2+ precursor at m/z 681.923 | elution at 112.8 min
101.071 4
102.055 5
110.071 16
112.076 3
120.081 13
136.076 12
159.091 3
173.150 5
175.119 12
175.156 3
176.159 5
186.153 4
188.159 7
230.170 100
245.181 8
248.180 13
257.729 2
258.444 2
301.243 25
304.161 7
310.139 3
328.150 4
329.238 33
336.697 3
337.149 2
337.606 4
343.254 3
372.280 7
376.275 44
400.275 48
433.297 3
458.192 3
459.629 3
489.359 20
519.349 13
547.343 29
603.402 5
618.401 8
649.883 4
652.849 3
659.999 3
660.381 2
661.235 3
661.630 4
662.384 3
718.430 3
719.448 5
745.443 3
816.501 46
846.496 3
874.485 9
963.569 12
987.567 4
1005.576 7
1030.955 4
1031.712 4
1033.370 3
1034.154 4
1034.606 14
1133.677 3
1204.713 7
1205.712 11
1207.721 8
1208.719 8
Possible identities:
1. [TMT6plex]-VAFPTEIK[TMT6plex] - near certain
Modifications: a TMT 6/10/11-plex tag on the N-terminus and a TMT 6/10/11-plex tag on K8
Monoisotopic mass: 1361.8324 Da
Intensity explained: 68%
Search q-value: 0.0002
Source protein: UPF0415 protein C7orf25 homolog (Q91WD4)
Organism: Mus musculus
Precursor neutral mass: 1361.831 Da
Order taken from the database: none
Peak annotations: imm(E) at 102.055, imm(F) at 120.081, cleaved tag at 230.170, a1 at 301.243, internal PTE-H2O at 310.139, internal PTE at 328.150, b1 at 329.238, a2 at 372.280, y1 at 376.275, b2 at 400.275, y2 at 489.359, a3 at 519.349, b3 at 547.343, y3 at 618.401, y4 at 719.448, b5 at 745.443, y5 at 816.501, a6 at 846.496, b6 at 874.485, y6 at 963.569, b7 at 987.567, y7 at 1034.606

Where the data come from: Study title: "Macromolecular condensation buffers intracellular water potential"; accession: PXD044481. Organism: Mus musculus. Sample conditions: material: primary lung fibroblasts; tmt channels: control, hypoosmotic, hyperosmotic, low temperature, high temperature (duplicates) mixed in one run. Proteins were digested with trypsin. Precursors were fragmented using HCD; instrument: Q Exactive.